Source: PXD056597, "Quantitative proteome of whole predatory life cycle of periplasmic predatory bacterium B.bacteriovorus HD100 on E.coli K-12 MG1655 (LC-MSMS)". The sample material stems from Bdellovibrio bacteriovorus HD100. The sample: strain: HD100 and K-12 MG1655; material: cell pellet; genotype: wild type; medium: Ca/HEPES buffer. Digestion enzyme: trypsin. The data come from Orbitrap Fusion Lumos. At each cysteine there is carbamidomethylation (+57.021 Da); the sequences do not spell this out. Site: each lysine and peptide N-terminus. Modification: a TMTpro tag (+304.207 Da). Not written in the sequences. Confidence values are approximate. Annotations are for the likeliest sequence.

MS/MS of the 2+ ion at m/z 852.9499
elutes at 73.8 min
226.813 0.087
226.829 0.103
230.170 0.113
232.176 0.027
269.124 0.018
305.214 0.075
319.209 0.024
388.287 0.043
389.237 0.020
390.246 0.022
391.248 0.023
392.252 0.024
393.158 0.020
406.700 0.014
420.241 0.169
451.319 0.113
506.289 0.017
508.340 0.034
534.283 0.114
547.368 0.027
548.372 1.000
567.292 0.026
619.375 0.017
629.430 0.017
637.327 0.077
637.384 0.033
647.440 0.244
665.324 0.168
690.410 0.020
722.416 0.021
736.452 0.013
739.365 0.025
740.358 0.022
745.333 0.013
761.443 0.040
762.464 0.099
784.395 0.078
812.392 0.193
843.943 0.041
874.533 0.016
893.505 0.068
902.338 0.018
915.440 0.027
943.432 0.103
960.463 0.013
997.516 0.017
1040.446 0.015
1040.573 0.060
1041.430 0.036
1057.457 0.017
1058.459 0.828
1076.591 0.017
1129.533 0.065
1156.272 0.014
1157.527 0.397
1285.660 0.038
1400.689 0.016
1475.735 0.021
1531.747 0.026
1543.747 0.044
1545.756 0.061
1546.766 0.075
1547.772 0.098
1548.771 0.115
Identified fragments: 548.372 y2 | 1058.459 b6 | 1157.527 b7 | 647.440 y3 | 812.392 b4 | 420.241 b1 | 665.324 b3 | 534.283 b2 | 451.319 y1 | 943.432 b5 | 762.464 y4 | 784.395 a4 | 637.327 a3 | 305.214 tag ion | 893.505 y5 | 1129.533 a7 | 1040.573 y6 | 843.943 precursor-H2O²⁺ | 1285.660 y8 | 1041.430 b6-NH3 | 915.440 a5 | 393.158 NMF internal | 506.289 a2 | 629.430 y3-H2O | 1040.446 b6-H2O
Interpretation: DNMFMDVPK
Confidence in the match: confident
Close rivals: none found
Calculated monoisotopic mass: 1703.8872 Da
Explained intensity: 75%
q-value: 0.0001
Residues whose order the peaks leave open: none
Looks chimeric with: LNSAAISDYAPNGLQVEGK (3+), giving 508.340 y2 | 619.375 b3 | 637.384 y3 | 690.410 b4 | 736.452 y4 | 761.443 b5 | 874.533 b6 | 1076.591 b8